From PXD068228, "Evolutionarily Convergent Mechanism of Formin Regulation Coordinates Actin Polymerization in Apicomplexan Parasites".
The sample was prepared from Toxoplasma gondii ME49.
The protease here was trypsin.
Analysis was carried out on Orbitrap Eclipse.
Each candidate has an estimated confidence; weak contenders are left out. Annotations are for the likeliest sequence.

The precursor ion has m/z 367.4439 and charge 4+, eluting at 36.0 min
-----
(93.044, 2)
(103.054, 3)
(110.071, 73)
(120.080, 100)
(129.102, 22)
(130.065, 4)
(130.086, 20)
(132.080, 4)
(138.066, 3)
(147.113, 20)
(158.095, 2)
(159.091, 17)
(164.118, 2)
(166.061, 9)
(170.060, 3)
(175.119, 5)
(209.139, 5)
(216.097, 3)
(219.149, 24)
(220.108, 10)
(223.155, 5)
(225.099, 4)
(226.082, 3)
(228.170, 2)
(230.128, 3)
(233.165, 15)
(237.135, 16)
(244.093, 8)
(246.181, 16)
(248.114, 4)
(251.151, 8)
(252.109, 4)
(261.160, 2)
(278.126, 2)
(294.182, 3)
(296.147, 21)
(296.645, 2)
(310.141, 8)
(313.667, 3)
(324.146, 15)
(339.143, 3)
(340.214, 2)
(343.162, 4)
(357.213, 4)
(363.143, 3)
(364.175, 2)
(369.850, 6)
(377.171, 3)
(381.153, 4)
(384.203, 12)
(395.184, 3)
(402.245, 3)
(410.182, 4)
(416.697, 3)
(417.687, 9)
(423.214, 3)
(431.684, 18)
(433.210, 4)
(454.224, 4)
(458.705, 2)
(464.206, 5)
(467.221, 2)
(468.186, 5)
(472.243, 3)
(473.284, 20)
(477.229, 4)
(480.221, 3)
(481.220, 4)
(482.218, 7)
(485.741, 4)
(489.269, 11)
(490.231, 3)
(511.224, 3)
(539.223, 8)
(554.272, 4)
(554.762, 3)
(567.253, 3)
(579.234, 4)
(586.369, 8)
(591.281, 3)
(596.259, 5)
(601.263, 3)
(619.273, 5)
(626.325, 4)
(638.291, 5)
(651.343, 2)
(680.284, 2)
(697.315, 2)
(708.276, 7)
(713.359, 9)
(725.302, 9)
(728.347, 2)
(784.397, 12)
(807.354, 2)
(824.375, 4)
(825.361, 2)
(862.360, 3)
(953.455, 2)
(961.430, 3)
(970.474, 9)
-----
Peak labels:
147.113	y1 +K
246.181	y2 +V
489.269	y4 +NE
626.325	y5 +H
313.667	y5^2
713.359	y6 +S
784.397	y7 +A
970.474	y8 +W
485.741	y8^2
554.272	y9^2 +H
369.850	y9^3
261.160	b2 +LF
129.102	y1-18
130.086	y1-17
228.170	y2-18
357.213	y3-18
472.243	y4-17
953.455	y8-17
477.229	y8-17^2
233.165	a2
209.139	internal VH-28
216.097	internal NE-28
225.099	internal SH
226.082	internal NE-18
237.135	internal VH
244.093	internal NE
252.109	internal HN
324.146	internal HW
339.143	internal SHN
343.162	internal NEV
363.143	internal HNE-18
381.153	internal HNE
384.203	internal FVH
395.184	internal HWA
410.182	internal ASHN
423.214	internal VHW
468.186	internal SHNE
480.221	internal HNEV
482.218	internal HWAS
110.071	H immonium
120.080	F immonium
159.091	W immonium
Possible identities:
* LFVHWASHNEVK (99%)
Error: -0.1 ppm | Measured neutral mass: 1465.746 Da | Order taken from the database: L1-F2, N9-E10